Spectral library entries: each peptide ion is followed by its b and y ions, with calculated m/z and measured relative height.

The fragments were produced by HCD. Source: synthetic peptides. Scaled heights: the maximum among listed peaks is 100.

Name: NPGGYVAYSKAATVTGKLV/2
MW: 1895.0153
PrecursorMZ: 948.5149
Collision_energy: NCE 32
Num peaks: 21
212.103 100 b2
269.124 17 b3
326.146 54 b4
359.265 24 y3
416.287 35 y4
489.209 90 b5
517.334 47 y5
588.278 61 b6
659.315 36 b7
717.451 23 y7
814.456 26 y16^2+
822.378 18 b8
833.433 38 b17^2+
859.525 19 y9
889.975 39 b18^2+
891.493 65 y18^2+
1074.652 44 y11
1179.579 20 b12
1237.715 52 y12
1308.752 68 y13
1379.695 21 b14

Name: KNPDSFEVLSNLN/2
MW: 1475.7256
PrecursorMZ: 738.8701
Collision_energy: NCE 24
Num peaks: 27
133.061 23 y1
243.145 13 b2
246.145 43 y2
340.198 1 b3
360.188 13 y3
409.688 1 b7^2+
447.220 30 y4
455.225 9 b4
459.222 16 b8^2+
515.764 27 b9^2+
542.257 7 b5
559.280 12 b10^2+
560.304 27 y5
616.301 30 b11^2+
659.372 14 y6
672.843 100 b12^2+
689.325 11 b6
788.415 6 y7
818.368 20 b7
917.436 51 b8
935.483 2 y8
1022.515 1 y9
1030.520 48 b9
1117.552 18 b10
1231.595 27 b11
1234.595 6 y11
1344.679 3 b12

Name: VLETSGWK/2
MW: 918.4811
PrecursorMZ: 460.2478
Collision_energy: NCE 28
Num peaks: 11
147.113 17 y1
213.160 29 b2
333.192 3 y2
342.202 3 b3
354.172 8 y6^2+
390.214 4 y3
410.714 16 y7^2+
477.246 6 y4
578.293 24 y5
707.336 100 y6
820.420 39 y7

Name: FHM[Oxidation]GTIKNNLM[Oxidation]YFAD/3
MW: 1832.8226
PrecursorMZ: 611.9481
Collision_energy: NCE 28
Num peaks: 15
134.045 100 y1
205.082 65 y2
285.135 52 b2
432.170 12 b3
530.256 41 b9^2+
586.798 44 b10^2+
590.239 6 b5
660.315 91 b11^2+
673.326 6 y11^2+
701.837 13 y12^2+
703.323 23 b6
741.847 67 b12^2+
815.381 24 b13^2+
945.461 6 b8
1059.504 6 b9

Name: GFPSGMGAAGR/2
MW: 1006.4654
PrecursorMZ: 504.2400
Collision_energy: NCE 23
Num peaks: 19
175.119 1 y1
205.097 3 b2
232.140 1 y2
302.150 1 b3
303.178 1 y3
374.215 1 y4
389.182 1 b4
402.195 100 y9^2+
431.236 3 y5
446.203 1 b5
475.729 1 y10^2+
562.277 1 y6
577.244 1 b6
619.298 3 y7
634.265 1 b7
705.302 1 b8
706.330 4 y8
776.340 1 b9
803.383 10 y9

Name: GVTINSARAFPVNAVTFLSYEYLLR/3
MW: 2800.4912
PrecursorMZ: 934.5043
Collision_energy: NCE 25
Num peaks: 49
157.097 2 b2
175.119 12 y1
258.145 7 b3
288.203 18 y2
371.229 3 b4
400.225 1 b8^2+
401.287 12 y3
435.743 3 b9^2+
509.277 4 b10^2+
557.804 9 b11^2+
564.350 20 y4
602.324 4 y9^2+
607.338 4 b12^2+
643.341 2 b7
652.848 3 y10^2+
664.359 14 b13^2+
693.393 23 y5
699.878 96 b14^2+
702.382 1 y11^2+
749.412 22 b15^2+
799.442 4 b8
799.936 21 b16^2+
844.456 2 y14^2+
856.456 45 y6
870.479 10 b9
873.470 8 b17^2+
892.983 8 y15^2+
930.012 10 b18^2+
943.488 100 y7
966.517 2 y16^2+
973.528 5 b19^2+
1017.548 70 b10
1056.572 44 y8
1115.605 2 y19^2+
1119.581 3 b21^2+
1159.121 2 y20^2+
1203.641 36 y9
1213.669 14 b12
1216.142 7 y21^2+
1304.688 65 y10
1323.208 3 y23^2+
1327.712 4 b13
1398.749 8 b14
1403.757 13 y11
1474.794 2 y12
1497.817 9 b15
1588.837 5 y13
1598.865 2 b16
1784.958 2 y15